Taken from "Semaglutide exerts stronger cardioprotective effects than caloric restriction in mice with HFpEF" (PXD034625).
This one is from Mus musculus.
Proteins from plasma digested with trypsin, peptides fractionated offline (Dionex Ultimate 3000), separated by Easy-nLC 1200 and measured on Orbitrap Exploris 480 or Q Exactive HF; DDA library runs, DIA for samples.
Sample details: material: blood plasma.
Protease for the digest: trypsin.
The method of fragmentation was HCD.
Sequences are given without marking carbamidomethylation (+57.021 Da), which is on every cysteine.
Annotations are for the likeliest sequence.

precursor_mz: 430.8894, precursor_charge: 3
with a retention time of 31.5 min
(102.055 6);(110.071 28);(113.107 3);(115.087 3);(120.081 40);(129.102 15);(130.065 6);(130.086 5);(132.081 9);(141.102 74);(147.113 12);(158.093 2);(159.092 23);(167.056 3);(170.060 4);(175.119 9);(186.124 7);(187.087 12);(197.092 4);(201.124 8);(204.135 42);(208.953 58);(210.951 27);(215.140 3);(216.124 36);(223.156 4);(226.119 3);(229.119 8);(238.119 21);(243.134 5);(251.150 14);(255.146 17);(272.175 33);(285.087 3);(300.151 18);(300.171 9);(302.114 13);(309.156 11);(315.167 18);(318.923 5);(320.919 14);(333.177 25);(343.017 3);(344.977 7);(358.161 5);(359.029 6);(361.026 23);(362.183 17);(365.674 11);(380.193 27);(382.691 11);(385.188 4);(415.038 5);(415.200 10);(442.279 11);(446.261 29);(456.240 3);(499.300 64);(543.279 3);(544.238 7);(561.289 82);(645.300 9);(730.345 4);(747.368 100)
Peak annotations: {"y1": 175.119, "y2": 272.175, "y4": 442.279, "y5": 499.300, "y9^2": 456.240, "b2": 251.150, "b3": 380.193, "b6": 645.300, "y1-NH3": 158.093, "y2-NH3": 255.146, "b3-H2O": 362.183, "a2": 223.156, "imm(E)": 102.055, "imm(H)": 110.071, "imm(F)": 120.081}
Top candidate: HLEPD[Dehydrated]AFGGLPR
Chance of being right: 0.85
Other possibilities: none
Error: -4.1 ppm
Intensity explained: 26%
Bond coverage: 7 of 11
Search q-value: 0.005
Source protein: Carboxypeptidase N subunit 2 (Cpn2, Q9DBB9)
Residues: 87-98